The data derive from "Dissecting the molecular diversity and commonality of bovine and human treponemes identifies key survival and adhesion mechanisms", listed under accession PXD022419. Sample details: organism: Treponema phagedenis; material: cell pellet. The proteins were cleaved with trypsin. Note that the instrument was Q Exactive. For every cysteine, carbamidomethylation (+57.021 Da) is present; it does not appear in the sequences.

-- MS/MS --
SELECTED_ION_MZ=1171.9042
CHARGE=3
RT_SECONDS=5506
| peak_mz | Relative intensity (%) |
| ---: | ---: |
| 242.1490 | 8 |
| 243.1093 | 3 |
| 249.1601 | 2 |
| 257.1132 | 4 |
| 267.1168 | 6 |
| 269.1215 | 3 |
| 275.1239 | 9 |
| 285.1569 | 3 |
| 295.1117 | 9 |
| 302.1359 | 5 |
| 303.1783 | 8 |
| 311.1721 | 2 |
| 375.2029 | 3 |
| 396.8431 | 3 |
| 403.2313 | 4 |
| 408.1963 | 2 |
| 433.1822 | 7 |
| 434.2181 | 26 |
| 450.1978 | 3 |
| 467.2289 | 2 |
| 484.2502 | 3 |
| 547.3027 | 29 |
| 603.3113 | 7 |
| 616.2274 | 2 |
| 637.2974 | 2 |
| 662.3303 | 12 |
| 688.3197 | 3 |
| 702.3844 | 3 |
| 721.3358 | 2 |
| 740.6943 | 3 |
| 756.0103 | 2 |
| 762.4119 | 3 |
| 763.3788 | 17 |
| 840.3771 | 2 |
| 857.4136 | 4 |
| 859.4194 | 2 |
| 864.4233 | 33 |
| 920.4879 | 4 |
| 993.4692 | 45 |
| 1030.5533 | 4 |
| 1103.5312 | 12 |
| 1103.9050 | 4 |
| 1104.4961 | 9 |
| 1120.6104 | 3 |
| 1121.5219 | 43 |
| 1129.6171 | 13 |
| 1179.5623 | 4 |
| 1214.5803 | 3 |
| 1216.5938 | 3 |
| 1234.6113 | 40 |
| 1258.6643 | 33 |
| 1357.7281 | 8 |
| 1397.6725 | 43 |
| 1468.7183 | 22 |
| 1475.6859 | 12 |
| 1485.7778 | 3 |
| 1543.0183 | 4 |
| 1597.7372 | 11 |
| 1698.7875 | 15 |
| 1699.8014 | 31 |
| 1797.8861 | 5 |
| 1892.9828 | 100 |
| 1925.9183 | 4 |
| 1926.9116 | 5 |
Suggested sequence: GLNQASTNASNGVNFIQVTEAYLQETTDIMQR, confident
Mods: none; Monoisotopic mass: 3512.6842 Da; Precursor error: +1.9 ppm; Share of listed intensity explained: 64%; Cleavages seen: 20 of 31; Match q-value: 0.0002; From protein: Flagellin (flaB, A0A0B7GSK7); Measured neutral mass: 3512.691 Da; Residues the ladder does not order: G1-N3, Q4-A5, S6-A9, S10-V13, N14-F15, Q31-R32
Fragment annotation: IQ internal at 242.1490, NQ internal at 243.1093, b_3 at 285.1569, TEA internal at 302.1359, y_2 at 303.1783, NFI internal at 375.2029, y_3 at 434.2181, b_5-NH3 at 467.2289, b_5 at 484.2502, y_4 at 547.3027, y_5 at 662.3303, y_6 at 763.3788, b_9-NH3 at 840.3771, b_9 at 857.4136, y_7 at 864.4233, y_8 at 993.4692, y_9-H2O at 1103.5312, y_9-NH3 at 1104.4961, y_9 at 1121.5219, b_13 at 1214.5803, y_10-H2O at 1216.5938, y_10 at 1234.6113, y_11 at 1397.6725, y_12 at 1468.7183, b_15 at 1475.6859, y_13 at 1597.7372, y_14 at 1698.7875, b_17-NH3 at 1699.8014, y_15 at 1797.8861, y_16 at 1925.9183, y_16+i at 1926.9116